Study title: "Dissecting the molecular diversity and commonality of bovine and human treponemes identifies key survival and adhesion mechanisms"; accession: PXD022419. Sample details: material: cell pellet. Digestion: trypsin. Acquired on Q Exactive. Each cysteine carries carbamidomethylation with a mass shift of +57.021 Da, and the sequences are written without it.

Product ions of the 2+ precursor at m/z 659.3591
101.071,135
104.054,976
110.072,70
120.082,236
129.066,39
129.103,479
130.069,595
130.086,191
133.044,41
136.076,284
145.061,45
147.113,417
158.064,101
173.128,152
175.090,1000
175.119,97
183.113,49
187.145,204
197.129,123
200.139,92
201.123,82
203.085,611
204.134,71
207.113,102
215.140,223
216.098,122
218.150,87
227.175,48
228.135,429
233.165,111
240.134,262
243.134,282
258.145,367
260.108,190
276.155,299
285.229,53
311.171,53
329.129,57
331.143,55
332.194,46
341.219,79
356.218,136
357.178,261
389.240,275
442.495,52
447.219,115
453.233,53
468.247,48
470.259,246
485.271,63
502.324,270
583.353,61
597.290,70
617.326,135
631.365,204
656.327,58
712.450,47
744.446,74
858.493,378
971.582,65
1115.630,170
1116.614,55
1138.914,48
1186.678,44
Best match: MAGSLNLEIIEK
Match probability: 99%
Modifications: none
Protein: Uncharacterized protein (FUT82_04710, A0A0B7GT66)
Position in protein: 142-153
Observed mass: 1316.704 Da
Residues the ladder does not order: none
Labelled peaks: internal AG-28 at 101.071, Imm-M at 104.054, internal AG at 129.066, y1-18 at 129.103, y1-17 at 130.086, internal GS at 145.061, y1 at 147.113, internal SL-28 at 173.128, a2 at 175.090, internal SL-18 at 183.113, internal LN-28 at 200.139, internal SL at 201.123, b2 at 203.085, internal LE-28 at 215.140, internal AGS at 216.098, internal II at 227.175, internal LN at 228.135, internal LE at 243.134, y2-18 at 258.145, b3 at 260.108, y2 at 276.155, b4-18 at 329.129, internal LNL at 341.219, internal LEI at 356.218, internal NLE at 357.178, y3 at 389.240, internal LNLE at 470.259, y4 at 502.324, y5 at 631.365, y6 at 744.446, y7 at 858.493, y8 at 971.582, y10 at 1115.630, y11 at 1186.678